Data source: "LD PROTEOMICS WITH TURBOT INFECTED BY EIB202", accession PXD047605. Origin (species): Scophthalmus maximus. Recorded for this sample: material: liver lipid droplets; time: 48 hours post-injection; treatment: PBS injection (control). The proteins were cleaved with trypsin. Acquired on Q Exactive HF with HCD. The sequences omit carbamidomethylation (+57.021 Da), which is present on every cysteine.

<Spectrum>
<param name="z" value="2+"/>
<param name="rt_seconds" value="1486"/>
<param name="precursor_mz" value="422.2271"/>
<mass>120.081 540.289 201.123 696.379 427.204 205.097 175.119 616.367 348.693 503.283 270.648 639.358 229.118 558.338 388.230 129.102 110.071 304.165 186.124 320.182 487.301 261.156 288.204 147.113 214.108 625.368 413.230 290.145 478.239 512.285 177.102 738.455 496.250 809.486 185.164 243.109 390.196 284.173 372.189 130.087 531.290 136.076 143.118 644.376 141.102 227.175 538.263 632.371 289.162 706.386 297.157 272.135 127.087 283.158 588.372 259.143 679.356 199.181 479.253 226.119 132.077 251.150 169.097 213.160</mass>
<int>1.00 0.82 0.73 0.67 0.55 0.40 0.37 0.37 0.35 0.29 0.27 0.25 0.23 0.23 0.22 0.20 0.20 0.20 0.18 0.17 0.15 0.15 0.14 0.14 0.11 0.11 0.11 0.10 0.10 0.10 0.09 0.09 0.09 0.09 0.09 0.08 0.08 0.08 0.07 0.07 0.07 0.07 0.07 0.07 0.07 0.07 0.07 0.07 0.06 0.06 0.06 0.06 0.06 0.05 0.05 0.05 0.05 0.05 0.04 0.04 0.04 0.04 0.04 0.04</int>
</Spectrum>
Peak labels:
mz,ion
175.119,y1 +R
290.145,y2 +D
427.204,y3 +H
540.289,y4 +L
270.648,y4 2+
639.358,y5 +V
320.182,y5 2+
696.379,y6 +G
348.693,y6 2+
205.097,b2 +FG
304.165,b3 +V
272.135,y2-H2O
679.356,y6-NH3
177.102,a2
185.164,int(VL-CO)
213.160,int(VL)
251.150,int(LH)
110.071,H immonium
120.081,F immonium
Plausible peptides:
  FGVLHDR, probability 99%
Modified residues: none
Chemical formula: C38H58N12O10
Monoisotopic mass: 842.4399 Da
Share of listed intensity explained: 52%
Backbone bonds with an ion: 6 of 6
Peptide ends: one end was not made by the enzyme
Order taken from the database: none